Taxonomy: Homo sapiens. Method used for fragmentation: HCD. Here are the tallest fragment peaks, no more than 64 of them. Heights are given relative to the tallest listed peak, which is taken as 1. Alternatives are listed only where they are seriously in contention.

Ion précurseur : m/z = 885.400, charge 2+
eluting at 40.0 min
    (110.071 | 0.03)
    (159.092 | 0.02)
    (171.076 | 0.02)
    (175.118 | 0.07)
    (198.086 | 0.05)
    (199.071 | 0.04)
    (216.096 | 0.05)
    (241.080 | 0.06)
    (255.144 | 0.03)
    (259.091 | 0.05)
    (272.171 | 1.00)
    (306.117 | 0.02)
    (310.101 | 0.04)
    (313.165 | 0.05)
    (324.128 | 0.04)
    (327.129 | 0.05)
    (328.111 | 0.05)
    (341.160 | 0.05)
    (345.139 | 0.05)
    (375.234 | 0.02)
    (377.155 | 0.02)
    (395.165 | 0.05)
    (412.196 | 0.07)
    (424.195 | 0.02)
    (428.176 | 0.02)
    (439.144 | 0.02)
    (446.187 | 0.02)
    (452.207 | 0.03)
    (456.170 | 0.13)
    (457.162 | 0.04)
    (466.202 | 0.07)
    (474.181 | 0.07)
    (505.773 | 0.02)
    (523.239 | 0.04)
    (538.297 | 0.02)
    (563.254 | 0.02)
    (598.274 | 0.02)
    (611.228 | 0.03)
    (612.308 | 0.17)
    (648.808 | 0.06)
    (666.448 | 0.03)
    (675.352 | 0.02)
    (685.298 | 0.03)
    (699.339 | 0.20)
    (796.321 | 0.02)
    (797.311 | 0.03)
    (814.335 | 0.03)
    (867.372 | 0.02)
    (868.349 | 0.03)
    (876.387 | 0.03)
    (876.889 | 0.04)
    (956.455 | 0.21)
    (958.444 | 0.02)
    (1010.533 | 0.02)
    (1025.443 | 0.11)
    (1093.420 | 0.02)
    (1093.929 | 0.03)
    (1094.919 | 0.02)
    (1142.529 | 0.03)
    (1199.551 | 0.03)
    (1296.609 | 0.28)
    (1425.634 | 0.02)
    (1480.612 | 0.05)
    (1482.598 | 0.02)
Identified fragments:
  175.12 y1 +R
  272.17 y2 +P
  612.31 y5 +PQD
  699.34 y6 +S
  956.46 y8 +AW
  1142.53 y9 +W
  1199.55 y10 +G
  1296.61 y11 +P
  648.81 y11++
  216.10 b2 +QS
  345.14 b3 +E
  474.18 b4 +E
  814.34 b7 +PGW
  255.14 y2-NH3
  563.25 y9-NH3++
  198.09 b2-H2O
  199.07 b2-NH3
  327.13 b3-H2O
  328.11 b3-NH3
  456.17 b4-H2O
  611.23 b6-NH3
  796.32 b7-H2O
  797.31 b7-NH3
  868.35 b8-NH3
  1480.61 b13-H2O
  446.19 a4
  876.39 parent-H2O++
  876.89 parent-NH3++
  241.08 internal EE-H2O
  259.09 internal EE
  341.16 internal PGW
  412.20 internal PGWA
  428.18 internal SPQD
  598.27 internal PGWAW
  159.09 imm. W
Shortlist:
1. QSEEPGWAWSPQDPR - confident, 99%
Mods: none; Calculated monoisotopic mass: 1768.7805 Da; Share of listed intensity explained: 78%; Bond coverage: 10 of 14; From protein: LBH domain-containing protein 1 (LBHD1, Q9BQE6); Location: 126-140; Residues whose order the peaks leave open: Q1-S2, A8-W9, P11-D13